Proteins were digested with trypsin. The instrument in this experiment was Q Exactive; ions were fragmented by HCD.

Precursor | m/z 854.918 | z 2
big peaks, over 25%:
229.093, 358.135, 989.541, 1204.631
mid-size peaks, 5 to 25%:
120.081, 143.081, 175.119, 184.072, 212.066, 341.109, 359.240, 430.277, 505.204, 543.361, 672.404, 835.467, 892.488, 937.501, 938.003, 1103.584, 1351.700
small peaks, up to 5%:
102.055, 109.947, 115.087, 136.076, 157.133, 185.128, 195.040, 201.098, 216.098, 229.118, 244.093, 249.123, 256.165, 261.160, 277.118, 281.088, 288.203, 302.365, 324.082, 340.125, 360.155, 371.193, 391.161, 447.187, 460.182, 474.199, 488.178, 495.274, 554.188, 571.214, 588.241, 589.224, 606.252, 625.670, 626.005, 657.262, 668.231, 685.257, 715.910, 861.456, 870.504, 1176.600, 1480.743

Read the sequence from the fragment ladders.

Precursor at m/z 854.918 and 2+, hence neutral mass 1707.821 Da.

Stepping through the y ions from the C-terminus, beginning from water plus a proton (19.018):
y1 175.119: +156.101 = R
y2 288.203: +113.084 = L/I
y3 359.240: +71.037 = A
y4 430.277: +71.037 = A
y5 543.361: +113.084 = L/I
y6 672.404: +129.043 = E
y7 835.467: +163.063 = Y
y8 892.488: +57.021 = G
y9 989.541: +97.053 = P
y10 1103.584: +114.043 = N
y11 1204.631: +101.047 = T
y12 1351.700: +147.069 = F
y13 1480.743: +129.043 = E
Subtracting the last y ion from MH+: 228.09 = perhaps M + P, or N + N (order unknown)

b ladder from the N-terminus, baseline proton = 1.007:
b2 229.093: +228.086 = perhaps M + P, or N + N (order unknown)
b3 358.135: +129.042 = E
b4 505.204: +147.069 = F
b5 606.252: +101.048 = T

Combined: (228.086 Da)EFTNPGYELAALR. These steps give only the mass of each gap. Each L may be isoleucine.

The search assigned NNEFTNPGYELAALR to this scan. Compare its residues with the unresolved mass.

228.086: NN, 228.086 by calculation
Calculated mass 1707.822 Da; observed 1707.821 Da.

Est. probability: 0.99
Fragment ions: 102.055 = imm. E, 115.087 = internal AA-CO, 120.081 = imm. F, 136.076 = imm. Y, 143.081 = internal AA, 157.133 = internal LA-CO, 175.119 = y1, 185.128 = internal LA, 201.098 = a2, 212.066 = b2-NH3, 216.098 = internal TN, 229.093 = b2, 244.093 = internal NE, 249.123 = internal FT, 256.165 = internal LAA, 277.118 = internal EF, 288.203 = y2, 340.125 = b3-H2O, 341.109 = b3-NH3, 358.135 = b3, 359.240 = y3, 391.161 = internal NEF, 430.277 = y4, 447.187 = internal PGYE, 488.178 = b4-NH3, 495.274 = y9++, 505.204 = b4, 543.361 = y5, 588.241 = b5-H2O, 589.224 = b5-NH3, 606.252 = b5, 672.404 = y6, 835.467 = y7, 892.488 = y8, 989.541 = y9, 1103.584 = y10, 1204.631 = y11, 1351.700 = y12, 1480.743 = y13